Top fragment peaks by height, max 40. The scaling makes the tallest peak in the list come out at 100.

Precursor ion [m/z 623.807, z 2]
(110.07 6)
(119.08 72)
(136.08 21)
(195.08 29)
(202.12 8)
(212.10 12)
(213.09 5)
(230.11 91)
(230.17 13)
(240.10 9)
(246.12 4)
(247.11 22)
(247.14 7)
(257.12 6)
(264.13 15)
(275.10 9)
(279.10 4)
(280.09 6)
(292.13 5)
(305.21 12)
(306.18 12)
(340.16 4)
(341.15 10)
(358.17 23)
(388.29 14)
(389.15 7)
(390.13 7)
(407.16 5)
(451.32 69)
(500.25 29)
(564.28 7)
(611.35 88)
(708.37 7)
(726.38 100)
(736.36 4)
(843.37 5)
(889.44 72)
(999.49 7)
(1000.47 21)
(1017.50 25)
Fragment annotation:
- 136.08: Imm-Y
- 202.12: a2
- 212.10: b2-H2O
- 213.09: b2-NH3
- 230.11: b2
- 257.12: int(QQ)
- 264.13: int(QY-CO)
- 279.10: int(YD)
- 292.13: int(QY)
- 305.21: intact tag
- 340.16: b3-H2O
- 341.15: b3-NH3
- 358.17: b3
- 407.16: int(QYD)
- 451.32: y1
- 500.25: y5-H2O^2+
- 564.28: y6-H2O^2+
- 611.35: y2
- 708.37: y3-H2O
- 726.38: y3
- 889.44: y4
- 999.49: y5-H2O
- 1000.47: y5-NH3
- 1017.50: y5
Ranked matches:
  TQQYDC[Carbamidomethyl]K[TMTpro]: 99%
Cleavages seen: 5 of 6
Protein match: Breakpoint cluster region protein (Bcr, Q6PAJ1)
Species: Mus musculus
Order taken from the database: T1-Q2

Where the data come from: The study covers Acyrthosiphon pisum and Mus musculus. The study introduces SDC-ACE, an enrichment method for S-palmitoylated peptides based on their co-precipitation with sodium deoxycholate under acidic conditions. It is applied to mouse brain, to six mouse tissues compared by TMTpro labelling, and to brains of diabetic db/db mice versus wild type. Conditions of this sample: material: tissue membrane protein fraction (pooled TMT mix of six tissues); tmt channels: kidney, heart, brain, liver, brown adipose tissue, white adipose tissue (2 replicates each), tissue mixture; extract: SDC-ACE enriched de-palmitoylated peptides; method: TMTpro labelling, high pH RP fractionation, Orbitrap Exploris 480, HCD; fraction: high pH fraction 05. Enzymatic digestion was performed using trypsin. Precursors were fragmented using HCD.